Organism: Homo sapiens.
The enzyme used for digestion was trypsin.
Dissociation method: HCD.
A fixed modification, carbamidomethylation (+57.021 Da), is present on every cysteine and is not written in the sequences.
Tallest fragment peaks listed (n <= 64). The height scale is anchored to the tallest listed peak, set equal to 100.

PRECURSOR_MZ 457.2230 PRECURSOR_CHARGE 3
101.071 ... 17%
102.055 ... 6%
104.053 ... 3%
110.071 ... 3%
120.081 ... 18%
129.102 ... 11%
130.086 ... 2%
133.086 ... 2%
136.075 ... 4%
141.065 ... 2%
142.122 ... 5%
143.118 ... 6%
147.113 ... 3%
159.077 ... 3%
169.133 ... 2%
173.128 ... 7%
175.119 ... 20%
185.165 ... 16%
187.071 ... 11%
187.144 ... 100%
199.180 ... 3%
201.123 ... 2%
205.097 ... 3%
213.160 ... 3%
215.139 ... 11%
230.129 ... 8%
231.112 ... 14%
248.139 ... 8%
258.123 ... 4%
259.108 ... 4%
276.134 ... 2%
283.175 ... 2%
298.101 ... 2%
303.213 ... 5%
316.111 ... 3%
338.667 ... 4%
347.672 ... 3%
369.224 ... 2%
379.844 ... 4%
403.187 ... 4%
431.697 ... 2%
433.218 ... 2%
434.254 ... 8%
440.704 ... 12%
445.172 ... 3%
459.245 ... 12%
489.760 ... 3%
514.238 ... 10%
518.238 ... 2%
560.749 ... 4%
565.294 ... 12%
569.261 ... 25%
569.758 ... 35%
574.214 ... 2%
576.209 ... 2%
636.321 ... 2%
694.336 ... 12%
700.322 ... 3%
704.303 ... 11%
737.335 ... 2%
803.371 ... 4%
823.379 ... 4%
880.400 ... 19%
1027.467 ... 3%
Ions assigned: y1 +R 175.119; y2 +K 303.213; y3 +M 434.254; y4 +M 565.294; y5 +E 694.336; y5++ 347.672; y6 +E 823.379; y7 +G 880.400; y7++ 440.704; y8 +F 1027.467; y8++ 514.238; b2 +TI 215.139; y5-H2O++ 338.667; y6-H2O++ 403.187; y7-H2O++ 431.697; y9-H2O++ 569.261; y9-NH3++ 569.758; a2 187.144; int GE-CO 159.077; int GE 187.071; int FG 205.097; int QF-CO 248.139; int QF 276.134; int GEE-H2O 298.101; int GEE 316.111; imm. Q 101.071; imm. E 102.055; imm. M 104.053; imm. F 120.081
Candidate: TIQFGEEMMKR
Confidence in the match: 0.99
Modifications: none
Monoisotopic mass: 1368.6530 Da
Intensity explained: 69%
Protein match: Kynurenine/alpha-aminoadipate aminotransferase, mitochondrial (AADAT, Q8N5Z0)
Position in protein: 60-70
Neutral mass: 1368.647 Da